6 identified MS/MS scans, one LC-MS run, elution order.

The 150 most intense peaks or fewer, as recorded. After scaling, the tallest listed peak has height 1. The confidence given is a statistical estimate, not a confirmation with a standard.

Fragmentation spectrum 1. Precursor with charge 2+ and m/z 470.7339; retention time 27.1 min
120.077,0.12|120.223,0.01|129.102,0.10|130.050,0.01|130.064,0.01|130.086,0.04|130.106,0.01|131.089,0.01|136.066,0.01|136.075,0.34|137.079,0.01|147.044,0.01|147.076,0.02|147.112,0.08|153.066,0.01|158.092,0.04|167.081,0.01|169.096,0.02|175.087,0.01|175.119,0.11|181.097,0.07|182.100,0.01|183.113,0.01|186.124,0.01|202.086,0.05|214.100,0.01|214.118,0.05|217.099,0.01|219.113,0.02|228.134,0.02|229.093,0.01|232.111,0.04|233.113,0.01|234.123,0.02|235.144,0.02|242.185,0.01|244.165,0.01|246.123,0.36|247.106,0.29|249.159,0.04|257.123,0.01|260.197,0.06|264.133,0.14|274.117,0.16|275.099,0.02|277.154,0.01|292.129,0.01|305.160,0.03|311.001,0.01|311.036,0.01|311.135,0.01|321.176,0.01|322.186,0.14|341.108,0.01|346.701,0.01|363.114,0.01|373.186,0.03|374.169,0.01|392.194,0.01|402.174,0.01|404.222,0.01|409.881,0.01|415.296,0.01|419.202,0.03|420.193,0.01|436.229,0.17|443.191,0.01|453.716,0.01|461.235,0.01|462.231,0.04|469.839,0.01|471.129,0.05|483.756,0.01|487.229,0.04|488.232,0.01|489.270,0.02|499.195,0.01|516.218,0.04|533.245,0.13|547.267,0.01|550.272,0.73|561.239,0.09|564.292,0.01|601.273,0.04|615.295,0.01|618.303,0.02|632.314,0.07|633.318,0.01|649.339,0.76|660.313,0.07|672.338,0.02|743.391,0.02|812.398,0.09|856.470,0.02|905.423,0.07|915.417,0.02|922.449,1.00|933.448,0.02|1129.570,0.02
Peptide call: QYVNNFR (0.99)
Modified residues: none | Calculated monoisotopic mass: 939.4563 Da | Precursor error: -3.2 ppm | Intensity explained: 50%
Peak annotations: 136.075 is Imm-Y; 137.079 is Imm-Y iso1; 158.092 is y1-NH3; 175.119 is y1; 186.124 is internal VN-CO; 214.118 is internal VN; 229.093 is internal NN; 264.133 is a2; 274.117 is b2-H2O; 275.099 is b2-NH3; 292.129 is b2; 305.160 is y2-NH3; 322.186 is y2; 373.186 is b3-H2O; 374.169 is b3-NH3; 419.202 is y3-NH3; 436.229 is y3; 487.229 is b4-H2O; 488.232 is b4-H2O iso1; 533.245 is y4-NH3; 550.272 is y4; 601.273 is b5-H2O; 632.314 is y5-NH3; 633.318 is y5-NH3 iso1; 649.339 is y5; 812.398 is y6

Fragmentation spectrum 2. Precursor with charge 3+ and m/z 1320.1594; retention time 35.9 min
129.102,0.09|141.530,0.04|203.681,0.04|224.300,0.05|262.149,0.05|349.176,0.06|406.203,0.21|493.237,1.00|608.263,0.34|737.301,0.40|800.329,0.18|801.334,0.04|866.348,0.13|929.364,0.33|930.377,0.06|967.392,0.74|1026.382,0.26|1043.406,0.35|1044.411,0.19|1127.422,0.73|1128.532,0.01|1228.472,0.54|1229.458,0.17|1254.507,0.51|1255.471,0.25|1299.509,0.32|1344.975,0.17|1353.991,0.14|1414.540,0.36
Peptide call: [-17.0265]-QEGDKC[+57.0215]VENPDPTC[+57.0215]NENNGGC[+57.0215]DADATC[+57.0215]TEEDSGSSR (0.90)
Modified residues: cyclisation to pyroglutamate on the N-terminus, carbamidomethylation on C6, carbamidomethylation on C14, carbamidomethylation on C21 and carbamidomethylation on C27 | Calculated monoisotopic mass: 3957.4538 Da | Precursor error: +0.6 ppm | Intensity explained: 80%
Peak annotations: 262.149 is y2; 406.203 is y4; 493.237 is y5; 608.263 is y6; 737.301 is y7; 800.329 is b7; 801.334 is b7 iso1; 866.348 is y8; 929.364 is b8; 967.392 is y9; 1026.382 is b9-NH3; 1043.406 is b9; 1044.411 is b9 iso1; 1127.422 is y10; 1228.472 is y11; 1299.509 is y12; 1414.540 is y13

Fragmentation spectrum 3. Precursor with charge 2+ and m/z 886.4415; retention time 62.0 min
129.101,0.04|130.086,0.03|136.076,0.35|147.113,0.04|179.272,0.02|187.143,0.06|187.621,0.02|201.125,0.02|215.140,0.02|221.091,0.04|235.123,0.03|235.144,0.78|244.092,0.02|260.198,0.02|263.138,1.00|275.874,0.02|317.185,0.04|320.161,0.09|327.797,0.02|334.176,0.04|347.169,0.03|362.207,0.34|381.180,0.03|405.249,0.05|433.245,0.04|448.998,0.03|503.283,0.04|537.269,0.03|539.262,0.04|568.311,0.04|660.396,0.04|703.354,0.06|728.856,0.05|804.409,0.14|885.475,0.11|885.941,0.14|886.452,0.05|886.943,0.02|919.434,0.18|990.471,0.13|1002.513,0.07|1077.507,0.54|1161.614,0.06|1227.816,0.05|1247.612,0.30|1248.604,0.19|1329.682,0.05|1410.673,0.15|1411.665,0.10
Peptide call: YVVYGLSADTAEDQLK (0.99)
Modified residues: none | Calculated monoisotopic mass: 1770.8676 Da | Precursor error: +0.5 ppm | Intensity explained: 78%
Peak annotations: 129.101 is y1-H2O; 130.086 is y1-NH3; 136.076 is Imm-Y; 147.113 is y1; 201.125 is internal LS; 221.091 is internal YG; 235.144 is a2; 244.092 is internal DQ; 260.198 is y2; 263.138 is b2; 320.161 is internal VYG; 334.176 is internal YGL; 362.207 is b3; 433.245 is internal VYGL; 503.283 is y4; 539.262 is y10++; 703.354 is y6; 804.409 is y7; 919.434 is y8; 990.471 is y9; 1077.507 is y10; 1247.612 is y12; 1410.673 is y13; 1411.665 is y13 iso1

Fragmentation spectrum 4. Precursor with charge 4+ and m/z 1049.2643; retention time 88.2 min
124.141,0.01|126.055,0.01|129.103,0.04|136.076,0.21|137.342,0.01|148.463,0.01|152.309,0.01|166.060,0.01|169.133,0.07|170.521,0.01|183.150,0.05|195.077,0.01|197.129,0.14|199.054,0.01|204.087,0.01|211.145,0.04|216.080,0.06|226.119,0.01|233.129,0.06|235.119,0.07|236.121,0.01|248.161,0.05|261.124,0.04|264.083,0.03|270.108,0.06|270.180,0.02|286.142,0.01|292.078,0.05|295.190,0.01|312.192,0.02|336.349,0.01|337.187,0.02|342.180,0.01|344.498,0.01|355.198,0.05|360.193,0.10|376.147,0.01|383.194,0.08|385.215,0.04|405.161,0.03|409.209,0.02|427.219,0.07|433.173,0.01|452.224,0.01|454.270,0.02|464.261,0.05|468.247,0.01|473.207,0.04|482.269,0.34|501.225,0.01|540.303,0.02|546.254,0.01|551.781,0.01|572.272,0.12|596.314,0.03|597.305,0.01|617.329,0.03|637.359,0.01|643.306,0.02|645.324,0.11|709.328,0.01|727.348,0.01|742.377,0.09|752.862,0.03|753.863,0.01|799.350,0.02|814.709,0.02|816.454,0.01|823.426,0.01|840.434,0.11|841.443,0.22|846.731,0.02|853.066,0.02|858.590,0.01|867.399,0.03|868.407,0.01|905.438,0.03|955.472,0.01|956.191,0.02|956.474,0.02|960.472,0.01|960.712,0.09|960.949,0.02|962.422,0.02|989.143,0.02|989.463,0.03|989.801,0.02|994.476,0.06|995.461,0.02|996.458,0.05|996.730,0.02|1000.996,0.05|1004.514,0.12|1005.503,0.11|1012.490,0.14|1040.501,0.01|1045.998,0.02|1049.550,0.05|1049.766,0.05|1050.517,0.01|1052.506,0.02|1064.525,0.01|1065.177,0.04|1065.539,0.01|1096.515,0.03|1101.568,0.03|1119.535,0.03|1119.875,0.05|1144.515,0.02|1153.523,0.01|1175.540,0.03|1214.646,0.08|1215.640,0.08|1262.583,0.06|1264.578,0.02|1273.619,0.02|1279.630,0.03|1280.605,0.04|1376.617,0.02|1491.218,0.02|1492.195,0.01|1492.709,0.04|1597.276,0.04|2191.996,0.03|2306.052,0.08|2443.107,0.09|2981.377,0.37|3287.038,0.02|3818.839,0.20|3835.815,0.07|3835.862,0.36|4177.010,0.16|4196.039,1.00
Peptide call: VPYPNGIVYPLPLTDIHNSLAADNDKNSYGDLMNPHTK (0.90)
Modified residues: none | Calculated monoisotopic mass: 4193.0528 Da | Precursor error: -5.9 ppm | Intensity explained: 32%
Peak annotations: 129.103 is y1-H2O; 136.076 is Imm-Y; 169.133 is a2; 197.129 is b2; 233.129 is y4-NH3++; 248.161 is y2; 270.180 is internal GIV; 286.142 is internal GDL; 312.192 is internal PLT; 342.180 is b3-H2O; 360.193 is b3; 385.215 is y3; 427.219 is internal PLTD; 452.224 is internal IHNS; 464.261 is y4-H2O; 482.269 is y4; 540.303 is internal PLTDI; 596.314 is y5; 637.359 is internal PLPLTD; 727.348 is y6; 752.862 is y13++; 814.709 is y22+++; 823.426 is b8-NH3; 840.434 is y7; 867.399 is y15++; 955.472 is y8; 994.476 is y27+++; 995.461 is y9-NH3; 1012.490 is y9; 1052.506 is y19++; 1064.525 is y29+++; 1144.515 is y21-NH3++; 1175.540 is y10; 1262.583 is y11; 1279.630 is b24-NH3++; 1376.617 is y12; 1491.218 is y27++; 2981.377 is y27

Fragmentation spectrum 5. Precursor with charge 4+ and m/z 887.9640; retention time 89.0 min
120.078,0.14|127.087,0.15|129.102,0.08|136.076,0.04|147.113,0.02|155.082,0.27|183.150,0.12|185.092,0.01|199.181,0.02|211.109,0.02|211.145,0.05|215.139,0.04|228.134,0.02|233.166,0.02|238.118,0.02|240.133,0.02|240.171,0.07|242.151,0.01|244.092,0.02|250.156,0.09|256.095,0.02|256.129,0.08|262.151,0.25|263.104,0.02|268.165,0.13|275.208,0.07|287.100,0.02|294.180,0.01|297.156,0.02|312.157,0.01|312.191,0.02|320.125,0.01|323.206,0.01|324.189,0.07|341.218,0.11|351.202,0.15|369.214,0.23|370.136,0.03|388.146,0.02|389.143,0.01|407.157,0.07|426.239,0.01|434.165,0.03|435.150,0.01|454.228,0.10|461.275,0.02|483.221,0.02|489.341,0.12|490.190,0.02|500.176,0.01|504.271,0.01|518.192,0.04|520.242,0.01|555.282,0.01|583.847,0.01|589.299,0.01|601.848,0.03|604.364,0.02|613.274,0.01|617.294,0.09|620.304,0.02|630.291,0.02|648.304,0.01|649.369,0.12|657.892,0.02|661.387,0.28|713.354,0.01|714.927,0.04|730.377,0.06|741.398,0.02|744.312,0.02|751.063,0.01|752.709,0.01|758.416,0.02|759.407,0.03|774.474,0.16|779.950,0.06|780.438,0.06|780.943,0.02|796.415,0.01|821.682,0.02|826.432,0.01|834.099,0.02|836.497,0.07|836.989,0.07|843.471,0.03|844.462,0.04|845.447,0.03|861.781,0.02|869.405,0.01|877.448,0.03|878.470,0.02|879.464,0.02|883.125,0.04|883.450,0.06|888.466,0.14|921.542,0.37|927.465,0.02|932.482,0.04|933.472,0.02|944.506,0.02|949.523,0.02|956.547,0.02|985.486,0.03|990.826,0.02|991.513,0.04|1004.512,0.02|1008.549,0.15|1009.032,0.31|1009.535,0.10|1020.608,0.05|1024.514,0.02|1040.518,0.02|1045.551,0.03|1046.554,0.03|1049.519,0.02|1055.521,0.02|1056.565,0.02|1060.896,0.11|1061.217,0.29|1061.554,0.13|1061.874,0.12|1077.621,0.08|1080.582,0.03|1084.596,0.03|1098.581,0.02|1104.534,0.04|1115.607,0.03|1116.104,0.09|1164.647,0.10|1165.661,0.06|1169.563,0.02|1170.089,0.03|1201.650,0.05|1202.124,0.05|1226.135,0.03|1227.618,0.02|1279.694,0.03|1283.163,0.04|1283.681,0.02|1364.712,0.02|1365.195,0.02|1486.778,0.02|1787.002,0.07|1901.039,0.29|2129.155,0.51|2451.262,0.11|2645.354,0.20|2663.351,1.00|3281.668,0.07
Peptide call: GPLTPLNEYILIQKDEAGDTTDSGVFIGDTLKK (0.99)
Modified residues: none | Calculated monoisotopic mass: 3547.8298 Da | Precursor error: -0.8 ppm | Intensity explained: 35%
Peak annotations: 127.087 is a2; 129.102 is y1-H2O; 136.076 is Imm-Y; 147.113 is y1; 155.082 is b2; 240.171 is a3; 244.092 is internal AGD; 250.156 is b3-H2O; 268.165 is b3; 275.208 is y2; 294.180 is internal PLT-H2O; 312.191 is internal PLT; 341.218 is a4; 351.202 is b4-H2O; 369.214 is b4; 389.143 is internal NEY-H2O; 407.157 is internal NEY; 454.228 is internal PLNE; 461.275 is y8++; 489.341 is y4; 520.242 is internal LNEY; 604.364 is y5; 617.294 is internal PLNEY; 661.387 is y6; 730.377 is internal PLNEYI; 741.398 is y14++; 774.474 is y7; 921.542 is y8; 927.465 is y18++; 985.486 is b9; 990.826 is y27+++; 1020.608 is y9; 1040.518 is y20-NH3++; 1060.896 is y29+++; 1077.621 is y10; 1080.582 is b10-H2O; 1098.581 is b10; 1104.534 is y21-NH3++; 1226.135 is y23++; 1227.618 is b23-H2O++; 1279.694 is y12; 2451.262 is y23; 3281.668 is y30

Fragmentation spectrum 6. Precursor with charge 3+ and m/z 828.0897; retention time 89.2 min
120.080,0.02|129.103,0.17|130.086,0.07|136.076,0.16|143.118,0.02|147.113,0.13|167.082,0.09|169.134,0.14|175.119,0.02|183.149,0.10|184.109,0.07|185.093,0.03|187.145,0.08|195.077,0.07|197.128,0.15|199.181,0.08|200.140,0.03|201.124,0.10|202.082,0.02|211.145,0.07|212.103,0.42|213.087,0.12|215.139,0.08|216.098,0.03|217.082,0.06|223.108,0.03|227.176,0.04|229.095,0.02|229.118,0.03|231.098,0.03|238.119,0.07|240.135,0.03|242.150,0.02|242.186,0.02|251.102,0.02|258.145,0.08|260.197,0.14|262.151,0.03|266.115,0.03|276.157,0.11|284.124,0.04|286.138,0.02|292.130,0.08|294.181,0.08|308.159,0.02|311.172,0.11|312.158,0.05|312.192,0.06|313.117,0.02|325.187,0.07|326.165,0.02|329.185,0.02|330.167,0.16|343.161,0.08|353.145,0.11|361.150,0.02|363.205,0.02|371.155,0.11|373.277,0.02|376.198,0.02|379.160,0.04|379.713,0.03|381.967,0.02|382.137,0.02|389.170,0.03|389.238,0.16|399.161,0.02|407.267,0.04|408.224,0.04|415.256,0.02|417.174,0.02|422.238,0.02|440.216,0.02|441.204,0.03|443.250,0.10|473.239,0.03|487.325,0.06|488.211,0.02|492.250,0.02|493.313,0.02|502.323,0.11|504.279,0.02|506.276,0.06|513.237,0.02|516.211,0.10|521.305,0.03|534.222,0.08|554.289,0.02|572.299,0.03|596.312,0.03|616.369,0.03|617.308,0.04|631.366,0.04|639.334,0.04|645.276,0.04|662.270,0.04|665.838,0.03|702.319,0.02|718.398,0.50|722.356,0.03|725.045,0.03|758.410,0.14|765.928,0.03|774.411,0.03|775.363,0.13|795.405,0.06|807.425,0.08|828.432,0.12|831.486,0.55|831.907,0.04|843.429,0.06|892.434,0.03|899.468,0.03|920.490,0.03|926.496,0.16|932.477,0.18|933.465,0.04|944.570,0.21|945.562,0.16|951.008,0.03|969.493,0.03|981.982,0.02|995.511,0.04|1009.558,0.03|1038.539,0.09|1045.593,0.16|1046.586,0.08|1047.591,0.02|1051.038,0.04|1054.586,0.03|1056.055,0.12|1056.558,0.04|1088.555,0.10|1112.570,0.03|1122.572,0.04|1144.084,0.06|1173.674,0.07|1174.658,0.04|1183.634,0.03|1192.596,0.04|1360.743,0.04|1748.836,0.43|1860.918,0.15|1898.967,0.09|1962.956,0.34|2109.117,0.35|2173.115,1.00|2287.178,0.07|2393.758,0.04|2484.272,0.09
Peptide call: ETASYQLTDISNNTLISEIIEK (0.90)
Modified residues: none | Calculated monoisotopic mass: 2481.2486 Da | Precursor error: -0.5 ppm | Intensity explained: 31%
Peak annotations: 129.103 is y1-H2O; 130.086 is y1-NH3; 136.076 is Imm-Y; 147.113 is y1; 213.087 is b2-H2O; 231.098 is b2; 258.145 is y2-H2O; 276.157 is y2; 284.124 is b3-H2O; 312.158 is internal LTD-H2O; 329.185 is internal NTL; 330.167 is internal LTD; 361.150 is internal SYQ-H2O; 371.155 is b4-H2O; 379.160 is internal SYQ; 389.170 is b4; 389.238 is y3; 415.256 is internal TLIS; 417.174 is internal SNNT; 443.250 is internal LTDI; 492.250 is internal SYQL; 502.323 is y4; 534.222 is b5-H2O; 631.366 is y5; 662.270 is b6-H2O; 718.398 is y6; 775.363 is b7-H2O; 831.486 is y7; 944.570 is y8; 1038.539 is y18-H2O++; 1360.743 is y12; 1962.956 is b18-H2O
Another precursor seems to contribute: VPNPLTISTTEM[+15.9949]EKFYENILK [z=3] - 197.128 is b2; 260.197 is y2; 311.172 is b3; 408.224 is b4; 487.325 is y4; 521.305 is b5; 616.369 is y5; 926.496 is y7; 1183.634 is y9; 1748.836 is y14; 2173.115 is y18

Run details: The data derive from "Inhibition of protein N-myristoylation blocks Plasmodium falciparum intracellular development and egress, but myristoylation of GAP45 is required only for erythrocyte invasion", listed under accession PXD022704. Biological source: Plasmodium falciparum 3D7. Sample conditions: strain: 3D7; material: schizont-stage parasites (saponin-lysed infected erythrocytes); treatment: vehicle (DMSO); time: 11 hours labelling, 34 to 45 hours post-invasion; medium: RPMI 1640 with Albumax II; extract: YnMyr-labelled proteins, neutravidin enriched. Protein digestion was performed with trypsin. Instrument = Q Exactive.